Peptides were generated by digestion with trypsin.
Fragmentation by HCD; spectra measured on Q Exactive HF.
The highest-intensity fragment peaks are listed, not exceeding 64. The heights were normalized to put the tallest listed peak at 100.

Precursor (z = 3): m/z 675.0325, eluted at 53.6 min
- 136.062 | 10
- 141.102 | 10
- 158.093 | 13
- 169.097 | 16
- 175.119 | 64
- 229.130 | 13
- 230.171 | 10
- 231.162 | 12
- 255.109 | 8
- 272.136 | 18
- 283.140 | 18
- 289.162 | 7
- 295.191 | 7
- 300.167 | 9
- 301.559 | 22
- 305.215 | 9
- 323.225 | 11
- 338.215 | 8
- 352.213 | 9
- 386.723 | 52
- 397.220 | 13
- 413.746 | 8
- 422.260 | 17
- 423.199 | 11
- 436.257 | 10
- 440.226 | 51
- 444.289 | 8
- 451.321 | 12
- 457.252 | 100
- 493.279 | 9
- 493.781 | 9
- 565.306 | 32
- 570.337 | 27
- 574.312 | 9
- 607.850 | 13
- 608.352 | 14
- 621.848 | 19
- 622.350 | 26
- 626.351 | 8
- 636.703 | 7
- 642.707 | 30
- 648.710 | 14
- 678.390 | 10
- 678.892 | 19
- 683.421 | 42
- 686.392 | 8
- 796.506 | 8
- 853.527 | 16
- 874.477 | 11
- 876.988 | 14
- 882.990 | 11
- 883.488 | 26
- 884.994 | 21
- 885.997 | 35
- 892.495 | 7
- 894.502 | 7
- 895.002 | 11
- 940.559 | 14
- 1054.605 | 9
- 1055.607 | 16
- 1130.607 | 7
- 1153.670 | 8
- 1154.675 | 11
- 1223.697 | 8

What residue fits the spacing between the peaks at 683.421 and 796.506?
The gap comes to 113.085. The residue that fits is leucine or isoleucine (L/I), residue mass 113.084.

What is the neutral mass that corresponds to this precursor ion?
(m/z − 1.00728) × 3 = 2022.076 Da.

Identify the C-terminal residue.
R, that is, arginine.

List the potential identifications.
(+304.21)-RQNS(+79.97)VNSGILLPANR
Confidence: 99%

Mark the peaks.
y4 at 457.252, y1 at 175.119, b4-H3PO4++ at 386.723, y4-NH3 at 440.226, y6 at 683.421, b8-H3PO4++ at 565.306, y5 at 570.337, b9-H3PO4++ iso1 at 622.350, b9-H3PO4++ at 621.848, y2-NH3 at 272.136, internal PAN at 283.140, y8 at 853.527, internal PA at 169.097, y9 at 940.559, y1-NH3 at 158.093, y4++ at 229.130, b1++ at 231.162, y11 iso1 at 1154.675, internal PA-CO at 141.102, b10-H3PO4++ at 678.390, b5-H3PO4++ at 436.257, y10 at 1054.605, b3++ at 352.213, cleaved tag at 305.215, b6-H3PO4++ iso1 at 493.781, b6-H3PO4++ at 493.279, b3-NH3 at 686.392, y7 at 796.506, y11 at 1153.670, b2++ at 295.191, y2 at 289.162

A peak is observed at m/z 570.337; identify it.
m/z 570.337, ion y5, the last 5 residues (LPANR), charge 1+.

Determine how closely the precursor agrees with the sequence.
Error in ppm: +3.0 (calculated m/z 675.0305).